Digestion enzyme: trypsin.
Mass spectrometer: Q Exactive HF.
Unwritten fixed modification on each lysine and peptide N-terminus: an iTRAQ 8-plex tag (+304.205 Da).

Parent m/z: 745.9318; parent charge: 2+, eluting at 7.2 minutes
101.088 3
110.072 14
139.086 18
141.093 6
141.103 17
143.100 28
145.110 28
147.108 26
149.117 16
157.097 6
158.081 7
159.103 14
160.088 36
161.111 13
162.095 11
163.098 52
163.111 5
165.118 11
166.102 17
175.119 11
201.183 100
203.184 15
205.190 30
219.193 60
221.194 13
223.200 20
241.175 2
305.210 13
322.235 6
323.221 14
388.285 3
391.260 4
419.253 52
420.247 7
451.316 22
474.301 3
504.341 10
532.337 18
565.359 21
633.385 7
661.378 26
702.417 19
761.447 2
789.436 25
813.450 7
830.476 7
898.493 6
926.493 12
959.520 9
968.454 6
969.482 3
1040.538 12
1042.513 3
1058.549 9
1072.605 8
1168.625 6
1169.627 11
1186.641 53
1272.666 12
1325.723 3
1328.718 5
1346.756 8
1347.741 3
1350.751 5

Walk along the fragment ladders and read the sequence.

With m/z 745.9318 and charge 2+, the precursor has a neutral mass of 1489.849 Da.

y series, C-terminal end first, starting from the mass of water plus a proton (19.018):
y1 451.316: +432.298 = K(+304.21)
y2 565.359: +114.043 = N
y3 702.417: +137.058 = H
y4 830.476: +128.059 = Q
y5 959.520: +129.044 = E
y6 1072.605: +113.085 = L/I
Step from the last y ion to MH+: 418.25 = N with the terminal +304.21

The b ions, taken from the N-terminus, build up from a proton (1.007):
b1 419.253: +418.246 = N with the terminal +304.21
b2 532.337: +113.084 = L/I
b3 661.378: +129.041 = E
b4 789.436: +128.058 = Q
b5 926.493: +137.057 = H
b6 1040.538: +114.045 = N
Spacing between the final b ion and MH+ minus water: 432.31 = K(+304.21)

Peptide match NLEQHNK; calc. mass 1489.846 Da. Caveat: nothing in these steps tells L from I.

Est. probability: 0.99
Ion assignments:
110.072	immonium H
305.210	cleaved tag
391.260	a1
419.253	b1
451.316	y1
504.341	a2
532.337	b2
565.359	y2
633.385	a3
661.378	b3
702.417	y3
761.447	a4
789.436	b4
813.450	y4-NH3
830.476	y4
926.493	b5
959.520	y5
1040.538	b6
1072.605	y6